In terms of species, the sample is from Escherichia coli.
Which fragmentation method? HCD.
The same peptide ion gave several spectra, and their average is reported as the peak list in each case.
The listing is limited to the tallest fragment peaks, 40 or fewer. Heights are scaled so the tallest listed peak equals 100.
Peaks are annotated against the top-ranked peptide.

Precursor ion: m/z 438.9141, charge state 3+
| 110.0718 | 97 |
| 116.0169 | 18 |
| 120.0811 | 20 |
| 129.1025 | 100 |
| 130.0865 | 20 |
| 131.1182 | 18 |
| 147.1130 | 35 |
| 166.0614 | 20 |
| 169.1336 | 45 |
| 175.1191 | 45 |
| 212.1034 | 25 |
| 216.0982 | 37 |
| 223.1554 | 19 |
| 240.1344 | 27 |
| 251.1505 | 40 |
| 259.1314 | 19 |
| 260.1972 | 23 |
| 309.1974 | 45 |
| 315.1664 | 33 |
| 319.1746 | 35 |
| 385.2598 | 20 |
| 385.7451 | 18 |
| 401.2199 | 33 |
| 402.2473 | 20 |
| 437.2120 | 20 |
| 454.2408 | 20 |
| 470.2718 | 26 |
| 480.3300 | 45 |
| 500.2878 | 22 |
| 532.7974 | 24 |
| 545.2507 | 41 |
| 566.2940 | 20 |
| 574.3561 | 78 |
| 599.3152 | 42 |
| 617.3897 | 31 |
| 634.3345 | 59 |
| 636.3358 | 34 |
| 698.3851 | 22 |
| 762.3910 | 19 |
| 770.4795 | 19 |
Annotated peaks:
- 175.1191: y1
- 385.2598: y3
- 500.2878: y4
- 319.1746: y5++
- 532.7974: y9++
- 401.2199: y10+++
- 251.1505: b2
- 223.1554: a2
- 315.1664: int. ADK
- 437.2120: int. HLAD
- 110.0718: imm. H
Possible sequences:
  LHLADKHDLPR: 99%
Molecular formula: C58H95N19O16
Calculated mass: 1313.7204 Da
Protein's organism: Escherichia coli